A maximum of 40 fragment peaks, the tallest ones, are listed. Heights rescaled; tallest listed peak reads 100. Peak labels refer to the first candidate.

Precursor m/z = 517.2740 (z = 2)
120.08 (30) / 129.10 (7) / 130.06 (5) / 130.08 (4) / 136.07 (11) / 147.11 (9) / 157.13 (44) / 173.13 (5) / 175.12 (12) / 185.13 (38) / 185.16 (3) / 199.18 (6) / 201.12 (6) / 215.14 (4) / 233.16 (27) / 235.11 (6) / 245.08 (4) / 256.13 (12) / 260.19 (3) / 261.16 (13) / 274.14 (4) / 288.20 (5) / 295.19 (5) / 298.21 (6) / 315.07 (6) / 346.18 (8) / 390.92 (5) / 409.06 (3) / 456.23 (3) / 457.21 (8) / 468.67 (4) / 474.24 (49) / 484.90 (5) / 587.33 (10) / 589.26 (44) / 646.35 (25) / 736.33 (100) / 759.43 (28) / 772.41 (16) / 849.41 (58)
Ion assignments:
F immonium 120.08
a2 157.13
y1 175.12
b2 185.13
internal IF-28 233.16
internal IF 261.16
b3 298.21
y3 346.18
y4-18 456.23
y4-17 457.21
y4 474.24
y5 589.26
y6 736.33
y7 849.41
ID: ALIFDQGNR
Posterior probability: 99%
Modifications: none | Molecular formula: C45H72N14O14

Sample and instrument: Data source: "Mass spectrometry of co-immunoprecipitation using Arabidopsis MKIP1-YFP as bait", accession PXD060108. The analysed material came from Arabidopsis thaliana. Experimental condition: strain: Col-0; extract: anti-YFP co-immunoprecipitate. Proteolysis was carried out with trypsin. Run on Q Exactive. Fragment peaks have been charge-reduced to 1+ wherever their charge could be determined.